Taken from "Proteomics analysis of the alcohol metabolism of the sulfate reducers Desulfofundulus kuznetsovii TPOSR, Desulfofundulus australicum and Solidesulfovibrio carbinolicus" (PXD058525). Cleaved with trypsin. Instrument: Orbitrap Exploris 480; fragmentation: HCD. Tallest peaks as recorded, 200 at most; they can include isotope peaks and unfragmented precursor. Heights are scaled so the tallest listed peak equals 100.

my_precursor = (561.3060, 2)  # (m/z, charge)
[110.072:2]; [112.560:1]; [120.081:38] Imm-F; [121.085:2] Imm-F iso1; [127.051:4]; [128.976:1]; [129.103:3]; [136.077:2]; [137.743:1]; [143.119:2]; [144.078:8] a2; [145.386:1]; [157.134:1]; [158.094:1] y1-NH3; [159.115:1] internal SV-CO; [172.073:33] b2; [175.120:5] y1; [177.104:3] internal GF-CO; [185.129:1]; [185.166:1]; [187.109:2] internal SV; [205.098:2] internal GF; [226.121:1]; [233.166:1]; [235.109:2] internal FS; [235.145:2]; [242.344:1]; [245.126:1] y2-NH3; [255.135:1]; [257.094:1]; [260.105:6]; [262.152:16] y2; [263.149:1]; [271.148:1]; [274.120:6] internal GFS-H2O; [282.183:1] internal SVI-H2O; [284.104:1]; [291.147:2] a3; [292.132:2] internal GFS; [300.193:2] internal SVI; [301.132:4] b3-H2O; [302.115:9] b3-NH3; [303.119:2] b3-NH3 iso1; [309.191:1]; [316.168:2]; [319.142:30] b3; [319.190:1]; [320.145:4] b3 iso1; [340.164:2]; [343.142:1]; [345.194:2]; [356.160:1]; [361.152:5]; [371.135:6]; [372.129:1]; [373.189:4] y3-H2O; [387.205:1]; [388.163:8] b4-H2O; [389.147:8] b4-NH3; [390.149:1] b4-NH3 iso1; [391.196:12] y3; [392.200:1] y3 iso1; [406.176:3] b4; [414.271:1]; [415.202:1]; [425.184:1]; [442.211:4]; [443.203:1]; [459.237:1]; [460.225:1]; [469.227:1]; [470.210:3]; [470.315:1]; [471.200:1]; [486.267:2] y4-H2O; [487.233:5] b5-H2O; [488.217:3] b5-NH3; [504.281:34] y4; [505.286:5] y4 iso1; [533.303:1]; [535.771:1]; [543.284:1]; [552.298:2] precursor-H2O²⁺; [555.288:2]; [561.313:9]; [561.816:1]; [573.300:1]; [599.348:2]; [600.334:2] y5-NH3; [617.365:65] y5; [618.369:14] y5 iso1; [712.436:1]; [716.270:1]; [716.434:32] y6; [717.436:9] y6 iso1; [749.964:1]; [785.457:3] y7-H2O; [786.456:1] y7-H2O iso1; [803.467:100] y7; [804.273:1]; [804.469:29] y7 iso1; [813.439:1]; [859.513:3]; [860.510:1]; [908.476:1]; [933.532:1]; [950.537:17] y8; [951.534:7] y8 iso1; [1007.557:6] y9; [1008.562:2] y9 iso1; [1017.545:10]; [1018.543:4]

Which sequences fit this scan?
NGFSVILESR
Match probability: 0.99
Other candidates: none

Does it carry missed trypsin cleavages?
Zero missed sites.

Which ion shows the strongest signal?
At m/z 803.467 the ion is y7, which denotes the last 7 residues (SVILESR), charge 1+.

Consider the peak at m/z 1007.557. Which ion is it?
The peak at m/z 1007.557 is y9: the last 9 residues (GFSVILESR), charge 1+.

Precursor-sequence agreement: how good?
Error +8.7 ppm vs. calculated m/z 561.3011.